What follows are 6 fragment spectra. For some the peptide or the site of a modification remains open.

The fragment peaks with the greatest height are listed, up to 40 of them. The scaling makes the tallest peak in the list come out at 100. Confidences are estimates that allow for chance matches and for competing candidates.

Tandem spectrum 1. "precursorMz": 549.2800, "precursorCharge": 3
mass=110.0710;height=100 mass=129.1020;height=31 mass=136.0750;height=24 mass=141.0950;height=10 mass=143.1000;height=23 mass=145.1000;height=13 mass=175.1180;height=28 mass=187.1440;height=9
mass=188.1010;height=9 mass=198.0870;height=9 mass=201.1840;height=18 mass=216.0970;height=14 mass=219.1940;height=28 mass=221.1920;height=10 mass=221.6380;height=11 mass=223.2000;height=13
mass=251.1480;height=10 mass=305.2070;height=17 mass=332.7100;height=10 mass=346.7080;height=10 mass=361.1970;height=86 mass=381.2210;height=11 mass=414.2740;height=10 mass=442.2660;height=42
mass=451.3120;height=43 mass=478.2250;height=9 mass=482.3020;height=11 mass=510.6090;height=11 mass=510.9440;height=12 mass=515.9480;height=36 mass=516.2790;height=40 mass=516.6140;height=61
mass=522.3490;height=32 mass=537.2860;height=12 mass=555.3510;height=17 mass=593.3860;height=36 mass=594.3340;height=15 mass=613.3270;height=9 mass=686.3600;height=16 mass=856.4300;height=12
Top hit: [+304.2054]-HIHS[+79.9663]TPLDWR
Match confidence: 80%
Alternatives: [+304.2054]-HIHST[+79.9663]PLDWR [10%]
Localization is not certain.
Assigned peaks (best match): 175.1180 y1, 361.1970 y2, 686.3600 y5, 442.2660 b1, 221.6380 b1++, 555.3510 b2, 346.7080 b3++, 856.4300 y7-H3PO4, 381.2210 b4-H3PO4++, 414.2740 a1, 516.6140 precursor-H3PO4+++, 251.1480 int(IH), 110.0710 imm(H)

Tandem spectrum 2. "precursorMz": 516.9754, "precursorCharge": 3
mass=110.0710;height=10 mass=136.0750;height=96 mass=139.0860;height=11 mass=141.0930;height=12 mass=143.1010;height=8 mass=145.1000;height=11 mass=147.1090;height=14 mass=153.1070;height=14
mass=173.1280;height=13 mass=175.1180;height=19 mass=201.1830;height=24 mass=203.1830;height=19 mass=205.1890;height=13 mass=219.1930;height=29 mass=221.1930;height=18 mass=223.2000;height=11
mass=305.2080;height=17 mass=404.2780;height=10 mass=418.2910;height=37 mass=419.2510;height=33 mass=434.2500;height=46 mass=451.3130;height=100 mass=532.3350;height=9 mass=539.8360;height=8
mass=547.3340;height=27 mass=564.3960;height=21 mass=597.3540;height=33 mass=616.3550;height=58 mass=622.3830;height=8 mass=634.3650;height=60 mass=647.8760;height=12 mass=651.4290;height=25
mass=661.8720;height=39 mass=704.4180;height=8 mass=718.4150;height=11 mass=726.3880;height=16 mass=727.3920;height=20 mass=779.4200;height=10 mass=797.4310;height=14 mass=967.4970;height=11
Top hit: [+304.2054]-ELSYTSIK[+304.2054]
Match confidence: 99%
Modified residues: an iTRAQ 8-plex tag on the N-terminus and an iTRAQ 8-plex tag on K8 | Elemental formula: C56[13C]14H117N15[15N]2O21
Assigned peaks: 451.3130 y1, 564.3960 y2, 651.4290 y3, 434.2500 b1, 547.3340 b2, 634.3650 b3, 797.4310 b4, 616.3550 b3-H2O, 779.4200 b4-H2O, 967.4970 b6-H2O, 136.0750 imm(Y), 305.2080 intact tag

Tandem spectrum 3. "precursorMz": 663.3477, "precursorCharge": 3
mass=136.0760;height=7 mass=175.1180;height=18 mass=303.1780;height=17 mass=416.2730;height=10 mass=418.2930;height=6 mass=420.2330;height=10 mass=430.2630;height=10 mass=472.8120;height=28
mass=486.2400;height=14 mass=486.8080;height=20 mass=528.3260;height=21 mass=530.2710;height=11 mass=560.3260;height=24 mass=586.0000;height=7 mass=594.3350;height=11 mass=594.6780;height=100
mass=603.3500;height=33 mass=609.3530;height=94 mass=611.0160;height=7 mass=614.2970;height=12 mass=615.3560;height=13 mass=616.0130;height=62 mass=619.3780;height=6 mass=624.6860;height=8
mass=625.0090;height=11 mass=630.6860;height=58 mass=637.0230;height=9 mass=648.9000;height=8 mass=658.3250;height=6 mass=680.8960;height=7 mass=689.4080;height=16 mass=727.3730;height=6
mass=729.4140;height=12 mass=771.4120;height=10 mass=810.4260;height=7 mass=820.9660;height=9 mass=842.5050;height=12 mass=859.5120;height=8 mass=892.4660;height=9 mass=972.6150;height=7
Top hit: [+304.2054]-DRLGLIM[+15.9949]LQGTS[+79.9663]QR
Match confidence: 85%
Alternatives: [+304.2054]-DRLGLIM[+15.9949]LQGT[+79.9663]SQR [15%]
Localization is not certain.
Modified residues: an iTRAQ 8-plex tag on the N-terminus, oxidation on M7 and phosphorylation on S12 | Elemental formula: C73[13C]7H143N25[15N]O28PS
Assigned peaks (best match): 175.1180 y1, 303.1780 y2, 420.2330 b1, 689.4080 b3, 859.5120 b5, 430.2630 b5++, 972.6150 b6, 486.8080 b6++, 560.3260 b7++, 680.8960 b9++, 530.2710 y5-H3PO4, 658.3250 y6-H3PO4, 771.4120 y7-H3PO4, 729.4140 b4-NH3, 842.5050 b5-NH3, 630.6860 precursor-H3PO4+++

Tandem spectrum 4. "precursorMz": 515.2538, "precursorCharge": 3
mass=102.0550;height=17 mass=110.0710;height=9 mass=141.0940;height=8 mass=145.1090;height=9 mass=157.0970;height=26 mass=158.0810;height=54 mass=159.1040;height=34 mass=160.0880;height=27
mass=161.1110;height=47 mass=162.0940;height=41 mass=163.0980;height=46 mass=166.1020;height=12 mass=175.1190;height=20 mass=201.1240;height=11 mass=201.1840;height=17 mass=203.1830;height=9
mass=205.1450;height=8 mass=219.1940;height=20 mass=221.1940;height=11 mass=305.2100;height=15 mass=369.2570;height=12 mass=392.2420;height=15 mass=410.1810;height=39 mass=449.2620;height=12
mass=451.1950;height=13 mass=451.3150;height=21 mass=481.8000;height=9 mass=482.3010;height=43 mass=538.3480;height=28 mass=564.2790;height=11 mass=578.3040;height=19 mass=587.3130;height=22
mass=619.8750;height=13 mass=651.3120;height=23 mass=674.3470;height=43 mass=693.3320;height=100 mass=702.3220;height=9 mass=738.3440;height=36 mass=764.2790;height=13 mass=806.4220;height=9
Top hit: [+304.2054]-SGEDLSSIM[+15.9949]ER
Match confidence: 99%
Modified residues: an iTRAQ 8-plex tag on the N-terminus and oxidation on M9 | Elemental formula: C55[13C]7H106N17[15N]O25S
Assigned peaks: 175.1190 y1, 451.1950 y3, 564.2790 y4, 651.3120 y5, 738.3440 y6, 392.2420 b1, 449.2620 b2, 578.3040 b3, 693.3320 b4, 806.4220 b5, 587.3130 y5-CH4SO, 674.3470 y6-CH4SO, 102.0550 imm(E), 305.2100 intact tag

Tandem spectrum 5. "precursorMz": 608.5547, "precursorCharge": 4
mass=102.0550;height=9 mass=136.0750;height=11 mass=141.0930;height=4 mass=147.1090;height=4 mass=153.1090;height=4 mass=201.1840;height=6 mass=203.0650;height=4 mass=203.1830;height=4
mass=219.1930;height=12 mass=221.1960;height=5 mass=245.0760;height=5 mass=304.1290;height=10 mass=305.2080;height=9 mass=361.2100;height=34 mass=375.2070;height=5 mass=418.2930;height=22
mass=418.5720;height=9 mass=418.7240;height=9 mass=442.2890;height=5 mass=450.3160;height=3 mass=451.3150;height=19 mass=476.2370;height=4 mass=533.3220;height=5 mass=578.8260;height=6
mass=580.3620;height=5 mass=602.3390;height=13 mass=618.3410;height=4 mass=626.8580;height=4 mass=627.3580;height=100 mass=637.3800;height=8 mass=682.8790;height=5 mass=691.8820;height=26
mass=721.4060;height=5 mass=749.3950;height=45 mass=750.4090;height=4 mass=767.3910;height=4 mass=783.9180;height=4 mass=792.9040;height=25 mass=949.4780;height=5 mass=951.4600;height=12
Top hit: [+304.2054]-IDS[+79.9663]FSDEPSRLYGEK[+304.2054]
Match confidence: 98%
Modified residues: an iTRAQ 8-plex tag on the N-terminus, phosphorylation on S3 and an iTRAQ 8-plex tag on K15 | Elemental formula: C90[13C]14H164N25[15N]2O37P
Assigned peaks: 451.3150 y1, 580.3620 y2, 637.3800 y3, 578.8260 y7++, 627.3580 y8++, 418.5720 y8+++, 691.8820 y9++, 749.3950 y10++, 792.9040 y11++, 418.2930 b1, 533.3220 b2, 618.3410 y8-H2O++, 682.8790 y9-H2O++, 783.9180 y11-H2O++, 602.3390 b3-H3PO4, 951.4600 b6-H3PO4, 767.3910 b11-H3PO4++, 203.0650 int(SD), 245.0760 int(DE), 102.0550 imm(E), 136.0750 imm(Y)

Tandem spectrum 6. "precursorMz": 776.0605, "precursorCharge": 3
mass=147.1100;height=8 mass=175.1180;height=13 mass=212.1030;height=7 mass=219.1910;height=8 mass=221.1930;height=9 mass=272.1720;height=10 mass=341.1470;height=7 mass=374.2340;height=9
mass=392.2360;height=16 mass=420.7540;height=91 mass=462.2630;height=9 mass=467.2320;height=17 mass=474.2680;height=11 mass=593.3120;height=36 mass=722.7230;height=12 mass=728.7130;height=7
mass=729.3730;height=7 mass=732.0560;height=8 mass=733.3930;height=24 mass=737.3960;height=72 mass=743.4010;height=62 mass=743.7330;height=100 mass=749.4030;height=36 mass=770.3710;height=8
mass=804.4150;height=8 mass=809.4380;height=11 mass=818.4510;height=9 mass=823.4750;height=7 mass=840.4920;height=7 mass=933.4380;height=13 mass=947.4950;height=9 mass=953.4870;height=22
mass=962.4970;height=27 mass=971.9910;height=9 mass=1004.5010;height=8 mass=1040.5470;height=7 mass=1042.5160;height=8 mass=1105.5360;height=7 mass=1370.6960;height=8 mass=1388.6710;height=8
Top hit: [+304.2054]-SSNPNEATLST[+79.9663]PLRTTPR
Match confidence: 75%
Alternatives: [+304.2054]-SSNPNEATLS[+79.9663]TPLRTTPR [10%]
Localization is not certain.
Assigned peaks (best match): 175.1180 y1, 272.1720 y2, 474.2680 y4, 840.4920 y7, 420.7540 y7++, 392.2360 b1, 593.3120 b3, 804.4150 b5, 933.4380 b6, 1004.5010 b7, 1105.5360 b8, 823.4750 y7-NH3, 818.4510 y15-H3PO4++, 1388.6710 b11-H3PO4, 743.4010 precursor-H3PO4+++, 770.3710 precursor-NH3+++, 743.7330 precursor-H3PO4+++ isotope

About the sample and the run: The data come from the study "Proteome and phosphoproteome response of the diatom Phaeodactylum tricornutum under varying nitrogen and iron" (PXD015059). The sample was prepared from Phaeodactylum tricornutum. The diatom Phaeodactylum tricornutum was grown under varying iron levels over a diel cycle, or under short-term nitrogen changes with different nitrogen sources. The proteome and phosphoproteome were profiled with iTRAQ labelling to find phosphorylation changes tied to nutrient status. For digestion, trypsin was used. Mass spectrometer used: LTQ Orbitrap Velos.